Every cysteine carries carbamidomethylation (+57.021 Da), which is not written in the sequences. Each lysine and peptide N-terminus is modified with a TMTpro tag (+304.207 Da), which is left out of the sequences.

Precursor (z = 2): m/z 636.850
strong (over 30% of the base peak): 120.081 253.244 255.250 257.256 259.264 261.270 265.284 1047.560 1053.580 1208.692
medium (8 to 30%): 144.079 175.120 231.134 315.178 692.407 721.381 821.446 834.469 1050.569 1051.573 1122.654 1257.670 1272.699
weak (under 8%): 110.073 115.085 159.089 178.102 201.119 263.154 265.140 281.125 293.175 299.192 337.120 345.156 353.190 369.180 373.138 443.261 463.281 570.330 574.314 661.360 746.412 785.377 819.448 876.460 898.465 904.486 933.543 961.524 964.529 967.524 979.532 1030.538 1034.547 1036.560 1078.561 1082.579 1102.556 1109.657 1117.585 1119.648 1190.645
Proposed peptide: M(+15.99)EGFIVTR
Confidence: 90%
Mods: oxidation on M1 | Formula: C50[13C]7H94N12[15N]2O16S | Monoisotopic mass: 1271.6868 Da | Intensity explained: 15% | Cleavages seen: 5 of 7 | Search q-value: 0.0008 | Observed mass: 1271.685 Da
What each peak is:
* 175.120 = y1
* 692.407 = y6
* 821.446 = y7
* 785.377 = b4
* 898.465 = b5
* 574.314 = b3-CH4SO
* 721.381 = b4-CH4SO
* 834.469 = b5-CH4SO
* 979.532 = b6-H2O
* 1272.699 = p
* 120.081 = F immonium

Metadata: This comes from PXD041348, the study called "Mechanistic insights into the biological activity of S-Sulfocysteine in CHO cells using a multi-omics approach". Source organism: Cricetulus griseus. Enzymatic digestion was performed using trypsin. Spectrometer: timsTOF Pro.